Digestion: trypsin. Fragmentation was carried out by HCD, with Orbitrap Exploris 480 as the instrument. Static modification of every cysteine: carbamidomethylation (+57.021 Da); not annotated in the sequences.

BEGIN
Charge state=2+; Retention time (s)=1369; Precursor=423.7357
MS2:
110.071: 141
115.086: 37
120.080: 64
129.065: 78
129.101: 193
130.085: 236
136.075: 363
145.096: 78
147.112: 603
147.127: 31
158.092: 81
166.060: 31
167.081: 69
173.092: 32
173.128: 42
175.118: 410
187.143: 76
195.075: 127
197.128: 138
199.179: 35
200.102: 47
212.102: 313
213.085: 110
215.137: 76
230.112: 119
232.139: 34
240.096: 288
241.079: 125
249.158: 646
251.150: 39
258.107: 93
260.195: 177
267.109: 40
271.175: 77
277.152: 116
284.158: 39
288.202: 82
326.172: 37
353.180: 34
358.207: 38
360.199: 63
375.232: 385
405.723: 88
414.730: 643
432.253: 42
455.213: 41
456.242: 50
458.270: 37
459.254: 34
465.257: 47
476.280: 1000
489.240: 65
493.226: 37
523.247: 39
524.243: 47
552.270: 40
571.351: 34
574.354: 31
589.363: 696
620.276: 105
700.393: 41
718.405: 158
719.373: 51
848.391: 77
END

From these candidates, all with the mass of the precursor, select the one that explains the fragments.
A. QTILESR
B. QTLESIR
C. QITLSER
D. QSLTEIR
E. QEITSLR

The answer is QEITSLR, option E. Matched ions (b and y): 3 for A, 5 for B, 2 for C, 3 for D and 7 for E.

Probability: 99%
Ions assigned: 158.092 [y1-17] | 175.118 [y1] | 187.143 [internal IT-28] | 197.128 [internal IT-18] | 215.137 [internal IT] | 230.112 [a2] | 240.096 [b2-18] | 241.079 [b2-17] | 258.107 [b2] | 271.175 [y2-17] | 288.202 [y2] | 353.180 [b3-18] | 358.207 [y3-17] | 375.232 [y3] | 414.730 [parent-18^2] | 455.213 [b4-17] | 458.270 [y4-18] | 459.254 [y4-17] | 476.280 [y4] | 571.351 [y5-18] | 589.363 [y5] | 700.393 [y6-18] | 718.405 [y6]
Apparently also in the isolation window: TAIHEVMEQGR (3+), giving 173.092 [b2] | 232.139 [y2] | 360.199 [y3] | 489.240 [y4] | 552.270 [b5] | 620.276 [y5] | 848.391 [y7]